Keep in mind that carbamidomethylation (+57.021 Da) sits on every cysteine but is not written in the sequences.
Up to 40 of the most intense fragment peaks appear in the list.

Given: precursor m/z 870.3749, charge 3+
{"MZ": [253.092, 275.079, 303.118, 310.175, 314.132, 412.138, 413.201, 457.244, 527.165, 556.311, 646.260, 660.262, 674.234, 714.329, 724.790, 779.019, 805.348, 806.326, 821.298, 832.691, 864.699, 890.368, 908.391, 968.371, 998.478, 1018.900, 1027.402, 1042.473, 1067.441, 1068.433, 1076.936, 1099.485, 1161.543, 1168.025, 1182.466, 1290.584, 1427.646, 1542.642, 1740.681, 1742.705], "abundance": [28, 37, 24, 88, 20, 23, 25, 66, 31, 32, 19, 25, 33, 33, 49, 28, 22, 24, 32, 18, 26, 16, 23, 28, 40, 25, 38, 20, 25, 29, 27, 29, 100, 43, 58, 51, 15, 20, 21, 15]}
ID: NCHDFFFVDHEYEPSEVFYK
Reliability: 99%
Other candidates: none found
Modified residues: only the fixed ones; Elemental formula: C122H157N27O36S; Calculated mass: 2608.1005 Da; Precursor error: +0.9 ppm; Explained intensity: 86%; Bond coverage: 15 of 19; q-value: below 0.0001; Protein: Uncharacterized protein (100118565, A0A7M6UW47); Position in protein: 559-578; Residues whose order the peaks leave open: N1-C2, P14-E16, Y19-K20
Explained peaks:
- 310.175: y2
- 457.244: y3
- 556.311: y4
- 998.478: y8
- 1161.543: y9
- 1290.584: y10
- 1427.646: y11
- 714.329: y11++
- 1099.485: y17++
- 1168.025: y18++
- 779.019: y18+++
- 275.079: b2
- 412.138: b3
- 527.165: b4
- 674.234: b5
- 821.298: b6
- 968.371: b7
- 1067.441: b8
- 1182.466: b9
- 660.262: b10++
- 724.790: b11++
- 806.326: b12++
- 1740.681: b13
- 1027.402: b16++
- 1076.936: b17++
- 1018.900: b16-NH3++
- 1068.433: b17-NH3++
- 864.699: precursor-NH3+++
- 253.092: internal HD
- 314.132: internal EPS
- 413.201: internal PSEV

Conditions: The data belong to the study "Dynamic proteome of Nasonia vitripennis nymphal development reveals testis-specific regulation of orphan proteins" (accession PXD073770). The sample was sourced from Nasonia vitripennis. Digestion protease: trypsin. These spectra were measured on Q Exactive HF.